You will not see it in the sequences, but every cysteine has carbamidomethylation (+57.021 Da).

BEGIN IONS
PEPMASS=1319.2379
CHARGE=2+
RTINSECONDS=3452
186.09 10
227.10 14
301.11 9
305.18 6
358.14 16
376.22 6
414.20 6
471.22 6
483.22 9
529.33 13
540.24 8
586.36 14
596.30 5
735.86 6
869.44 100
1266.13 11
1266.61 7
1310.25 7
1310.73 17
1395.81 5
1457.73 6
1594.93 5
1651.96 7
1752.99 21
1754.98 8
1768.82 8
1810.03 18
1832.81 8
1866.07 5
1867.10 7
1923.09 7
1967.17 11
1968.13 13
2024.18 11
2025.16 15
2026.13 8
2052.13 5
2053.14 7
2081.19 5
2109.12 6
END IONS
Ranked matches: no reliable match
Observed mass: 2636.461 Da

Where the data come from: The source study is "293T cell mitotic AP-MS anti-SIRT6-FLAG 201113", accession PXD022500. Taxonomy: Homo sapiens. Recorded for this sample: strain: HEK293T; material: cells; treatment: paclitaxel (mitotic arrest); time: mitosis; medium: DMEM with 10% fetal bovine serum; extract: anti-FLAG immunoprecipitation, in-gel digest. Digestion: trypsin. Fragmentation: HCD; instrument: Q Exactive HF.